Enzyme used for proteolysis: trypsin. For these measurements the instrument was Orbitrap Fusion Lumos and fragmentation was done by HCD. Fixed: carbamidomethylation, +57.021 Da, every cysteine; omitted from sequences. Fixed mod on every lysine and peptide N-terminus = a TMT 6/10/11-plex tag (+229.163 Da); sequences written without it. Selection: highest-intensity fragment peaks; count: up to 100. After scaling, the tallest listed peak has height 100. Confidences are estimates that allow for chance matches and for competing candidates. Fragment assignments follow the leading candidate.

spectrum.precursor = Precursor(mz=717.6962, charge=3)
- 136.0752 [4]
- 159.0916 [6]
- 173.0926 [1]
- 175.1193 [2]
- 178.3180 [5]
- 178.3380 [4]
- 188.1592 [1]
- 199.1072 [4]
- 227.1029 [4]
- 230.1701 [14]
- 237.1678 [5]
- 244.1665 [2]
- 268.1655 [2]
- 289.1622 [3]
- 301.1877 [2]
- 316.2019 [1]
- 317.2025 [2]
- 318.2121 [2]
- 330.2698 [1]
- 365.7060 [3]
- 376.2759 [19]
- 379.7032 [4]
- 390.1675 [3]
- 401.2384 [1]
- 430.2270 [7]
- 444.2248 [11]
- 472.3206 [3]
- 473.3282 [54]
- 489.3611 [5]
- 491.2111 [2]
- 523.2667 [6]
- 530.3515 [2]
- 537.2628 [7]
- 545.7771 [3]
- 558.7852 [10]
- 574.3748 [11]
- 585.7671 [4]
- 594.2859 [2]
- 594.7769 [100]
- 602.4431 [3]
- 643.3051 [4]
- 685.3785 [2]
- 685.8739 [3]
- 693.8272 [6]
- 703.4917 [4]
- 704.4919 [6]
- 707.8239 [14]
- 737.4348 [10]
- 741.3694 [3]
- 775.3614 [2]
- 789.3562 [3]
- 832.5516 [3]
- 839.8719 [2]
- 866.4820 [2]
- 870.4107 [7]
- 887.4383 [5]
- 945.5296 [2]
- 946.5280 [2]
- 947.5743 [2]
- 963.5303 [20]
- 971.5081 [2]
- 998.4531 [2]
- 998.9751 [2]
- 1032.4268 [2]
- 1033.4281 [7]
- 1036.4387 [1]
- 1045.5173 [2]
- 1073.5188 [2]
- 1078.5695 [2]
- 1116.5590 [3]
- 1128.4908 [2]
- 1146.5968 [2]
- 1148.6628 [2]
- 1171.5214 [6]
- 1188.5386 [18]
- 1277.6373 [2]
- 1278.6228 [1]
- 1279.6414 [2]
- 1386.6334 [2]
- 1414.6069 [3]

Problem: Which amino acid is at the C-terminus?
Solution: Lysine, written K.

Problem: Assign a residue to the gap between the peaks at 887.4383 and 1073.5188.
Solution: The residue matching the gap of 186.0805 is tryptophan (W), residue mass 186.0793.

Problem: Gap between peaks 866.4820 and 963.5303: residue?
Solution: That is a gap of 97.0483, so it matches proline (P) (residue mass 97.0528).

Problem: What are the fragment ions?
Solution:
376.2759  y1
473.3282  y2
237.1678  y2^2+
574.3748  y3
737.4348  y4
866.4820  y5
963.5303  y6
1078.5695  y7
379.7032  b4^2+
887.4383  b5
444.2248  b5^2+
1073.5188  b6
537.2628  b6^2+
1188.5386  b7
594.7769  b7^2+
643.3051  b8^2+
707.8239  b9^2+
789.3562  b10^2+
839.8719  b11^2+
945.5296  y6-H2O
741.3694  b4-NH3
870.4107  b5-NH3
1171.5214  b7-NH3
585.7671  b7-H2O^2+
472.3206  a2
199.1072  int TP
227.1029  int PE
390.1675  int PEY
491.2111  int PEYT
136.0752  imm(Y)
159.0916  imm(W)
230.1701  cleaved tag

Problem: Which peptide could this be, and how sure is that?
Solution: NREEEWDPEYTPK
Conf.: almost certain, 99%

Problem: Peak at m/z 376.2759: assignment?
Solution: It is y1 at m/z 376.2759: the last residue (K), charge 1+.

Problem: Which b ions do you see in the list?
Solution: b4, b5, b6, b7, b8, b9, b10 and b11.

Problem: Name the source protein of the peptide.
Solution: Thyroid hormone receptor-associated protein 3 (THRAP3, Q9Y2W1), residues 864 to 876.